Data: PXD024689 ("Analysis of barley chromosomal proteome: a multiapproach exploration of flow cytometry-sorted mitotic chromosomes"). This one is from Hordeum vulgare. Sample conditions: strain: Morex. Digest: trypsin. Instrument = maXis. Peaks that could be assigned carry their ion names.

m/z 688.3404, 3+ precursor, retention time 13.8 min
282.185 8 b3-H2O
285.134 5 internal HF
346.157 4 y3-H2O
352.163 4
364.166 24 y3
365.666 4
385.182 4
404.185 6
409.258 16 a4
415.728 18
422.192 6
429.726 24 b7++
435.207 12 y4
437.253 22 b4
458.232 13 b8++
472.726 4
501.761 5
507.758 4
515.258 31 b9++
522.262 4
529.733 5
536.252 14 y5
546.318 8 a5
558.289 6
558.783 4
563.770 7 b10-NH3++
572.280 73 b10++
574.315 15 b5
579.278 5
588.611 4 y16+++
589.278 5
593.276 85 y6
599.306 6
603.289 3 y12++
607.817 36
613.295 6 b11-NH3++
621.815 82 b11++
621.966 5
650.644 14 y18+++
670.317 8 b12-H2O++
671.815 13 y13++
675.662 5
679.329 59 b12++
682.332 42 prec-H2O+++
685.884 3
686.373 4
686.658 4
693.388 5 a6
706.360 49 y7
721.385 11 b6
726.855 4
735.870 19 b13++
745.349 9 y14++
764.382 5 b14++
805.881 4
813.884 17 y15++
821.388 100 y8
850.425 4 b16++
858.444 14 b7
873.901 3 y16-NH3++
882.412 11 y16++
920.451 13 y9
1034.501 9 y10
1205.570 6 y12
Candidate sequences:
- ISVHHFHGNNVDLGTAC(+57.02)GK | 99%
Elemental formula: C88H135N29O27S; Calculated mass: 2061.9803 Da; Mass error: +9.2 ppm; Backbone bonds with an ion: 15 of 18; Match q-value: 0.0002; Species: Hordeum vulgare